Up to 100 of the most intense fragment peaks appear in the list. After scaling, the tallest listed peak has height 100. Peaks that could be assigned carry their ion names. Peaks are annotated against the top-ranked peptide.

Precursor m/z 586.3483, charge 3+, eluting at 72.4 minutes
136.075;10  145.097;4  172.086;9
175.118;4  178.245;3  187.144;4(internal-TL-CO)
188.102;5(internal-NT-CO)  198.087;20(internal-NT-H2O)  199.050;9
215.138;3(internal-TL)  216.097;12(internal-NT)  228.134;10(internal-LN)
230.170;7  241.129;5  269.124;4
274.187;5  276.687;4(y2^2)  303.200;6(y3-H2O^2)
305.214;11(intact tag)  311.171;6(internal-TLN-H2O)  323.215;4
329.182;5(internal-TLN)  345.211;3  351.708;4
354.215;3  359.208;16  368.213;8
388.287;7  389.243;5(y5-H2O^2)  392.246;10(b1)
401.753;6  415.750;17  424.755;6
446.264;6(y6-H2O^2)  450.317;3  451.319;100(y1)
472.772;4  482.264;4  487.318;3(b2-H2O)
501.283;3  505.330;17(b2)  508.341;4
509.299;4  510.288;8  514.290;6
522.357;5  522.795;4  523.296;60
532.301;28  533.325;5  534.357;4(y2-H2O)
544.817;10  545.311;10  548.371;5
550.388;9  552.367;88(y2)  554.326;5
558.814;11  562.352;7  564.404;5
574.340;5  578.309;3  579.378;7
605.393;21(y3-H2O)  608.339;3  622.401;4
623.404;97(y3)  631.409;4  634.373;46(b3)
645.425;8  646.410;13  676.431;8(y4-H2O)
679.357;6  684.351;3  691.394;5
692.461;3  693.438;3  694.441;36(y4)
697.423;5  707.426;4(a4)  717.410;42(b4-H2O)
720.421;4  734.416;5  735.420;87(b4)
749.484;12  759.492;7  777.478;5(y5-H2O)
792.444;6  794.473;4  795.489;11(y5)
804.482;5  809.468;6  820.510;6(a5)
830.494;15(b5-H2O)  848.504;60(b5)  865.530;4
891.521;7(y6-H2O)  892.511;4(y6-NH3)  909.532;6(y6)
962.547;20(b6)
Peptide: (tmtpro)-SLETLNTAATK(tmtpro)
How sure: 99%
Formula: C64[13C]14H135N15[15N]4O25 | Calculated mass: 1756.0228 Da | Explained intensity: 63% | Cleavages seen: 10 of 10 | Species: Homo sapiens | Observed mass: 1756.023 Da | Order not fixed by the main ion series: none

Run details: The analysed material came from Homo sapiens. The study asks how threonine and the tRNA t6A-modifying enzyme YRDC support elevated translation in glioblastoma stem cells. Proteomes of patient-derived glioblastoma stem cells grown in control or threonine-altered medium were compared using multiplexed TMTpro labelling. Sample details: strain: GSC456; material: glioblastoma stem cells; health: glioblastoma; fraction: 04. The proteins were cleaved with trypsin. Instrument: Orbitrap Fusion Lumos (fragmentation by HCD).